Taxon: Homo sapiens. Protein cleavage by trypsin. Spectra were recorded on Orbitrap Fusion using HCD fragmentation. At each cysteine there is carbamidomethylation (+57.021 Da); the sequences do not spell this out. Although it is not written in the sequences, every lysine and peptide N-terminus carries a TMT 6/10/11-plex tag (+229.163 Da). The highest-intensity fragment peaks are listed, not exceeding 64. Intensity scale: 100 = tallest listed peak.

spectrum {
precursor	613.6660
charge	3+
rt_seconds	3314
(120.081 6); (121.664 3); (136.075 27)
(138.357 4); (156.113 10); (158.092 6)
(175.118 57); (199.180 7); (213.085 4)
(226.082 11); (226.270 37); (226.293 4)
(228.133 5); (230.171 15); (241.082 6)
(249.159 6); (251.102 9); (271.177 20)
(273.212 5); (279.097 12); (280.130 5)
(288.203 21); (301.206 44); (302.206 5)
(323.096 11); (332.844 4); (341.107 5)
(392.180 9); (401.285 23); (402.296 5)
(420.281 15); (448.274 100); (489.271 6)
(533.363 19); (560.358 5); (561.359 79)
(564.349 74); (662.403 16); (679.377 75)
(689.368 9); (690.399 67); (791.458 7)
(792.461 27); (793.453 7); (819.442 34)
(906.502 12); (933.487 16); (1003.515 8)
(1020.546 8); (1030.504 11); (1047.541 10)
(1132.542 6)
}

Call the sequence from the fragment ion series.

With a charge of 3+, the precursor at m/z 613.6660 amounts to 1837.976 Da as a neutral molecule.

y series, C-terminal residue first, counted from water plus a proton (19.018):
y1 175.118: +156.100 = R
y2 288.203: +113.085 = L/I
y3 401.285: +113.082 = L/I
y4 564.349: +163.064 = Y
y5 679.377: +115.028 = D
y6 792.461: +113.084 = L/I
y7 906.502: +114.041 = N
y8 1020.546: +114.044 = N
How far from the last y ion to MH+? 818.44 = a gap of unknown composition

From a start of one proton (1.007), the b ions read from the N-terminal end:
b1 301.206: +300.199 = A with the terminal +229.16
b2 448.274: +147.068 = F
b3 561.359: +113.085 = L/I
b4 690.399: +129.040 = E
b5 819.442: +129.043 = E
b6 933.487: +114.045 = N

The match is the peptide AFLEENNLDYIIR. Its calculated mass is 1837.978 Da. Telling L from I takes more than these masses.

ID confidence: 99%
Fragment annotation: b2 at 448.27 | b3 at 561.36 | y5 at 679.38 | y4 at 564.35 | b4 at 690.40 | y1 at 175.12 | b1 at 301.21 | b5 at 819.44 | Imm-Y at 136.08 | y6 at 792.46 | y3 at 401.29 | y2 at 288.20 | y2-17 at 271.18 | a3 at 533.36 | a4 at 662.40 | b6 at 933.49 | tag ion at 230.17 | a2 at 420.28 | y7 at 906.50 | int. DY at 279.10 | b7-17 at 1030.50 | int. LDY at 392.18 | int. DY-28 at 251.10 | y8 at 1020.55 | y8-17 at 1003.52 | y1-17 at 158.09 | Imm-F at 120.08 | int. NL at 228.13 | a1 at 273.21